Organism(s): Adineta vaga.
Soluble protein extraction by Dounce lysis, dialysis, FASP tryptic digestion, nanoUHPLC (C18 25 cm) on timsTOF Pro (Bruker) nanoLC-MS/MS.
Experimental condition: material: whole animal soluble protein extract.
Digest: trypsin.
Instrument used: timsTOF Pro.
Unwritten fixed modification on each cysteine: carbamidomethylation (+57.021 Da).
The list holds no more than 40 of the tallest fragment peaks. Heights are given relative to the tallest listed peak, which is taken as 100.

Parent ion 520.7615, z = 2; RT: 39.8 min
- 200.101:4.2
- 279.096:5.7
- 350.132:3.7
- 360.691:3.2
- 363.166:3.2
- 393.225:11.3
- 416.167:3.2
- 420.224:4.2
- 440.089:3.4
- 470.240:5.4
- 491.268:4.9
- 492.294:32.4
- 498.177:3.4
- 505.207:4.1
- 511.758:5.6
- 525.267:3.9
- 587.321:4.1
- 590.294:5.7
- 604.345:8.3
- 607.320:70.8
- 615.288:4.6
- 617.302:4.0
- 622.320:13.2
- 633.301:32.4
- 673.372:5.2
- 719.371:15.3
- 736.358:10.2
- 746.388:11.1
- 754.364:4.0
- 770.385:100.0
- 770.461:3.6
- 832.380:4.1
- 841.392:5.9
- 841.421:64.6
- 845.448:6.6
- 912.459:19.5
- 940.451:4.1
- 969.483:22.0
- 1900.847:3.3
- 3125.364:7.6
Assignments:
200.101 → b_3
279.096 → int(YD)
363.166 → int(GAAY)
393.225 → y_3
492.294 → y_4
511.758 → precursor-H2O^2
590.294 → y_5-NH3
607.320 → y_5
770.385 → y_6
841.421 → y_7
912.459 → y_8
969.483 → y_9
Assignment: AGAAYDVFAR
ID confidence: 99%
Chemical formula: C47H69N13O14
Calculated mass: 1039.5087 Da
Explained intensity: 65%
Order taken from the database: F8-R10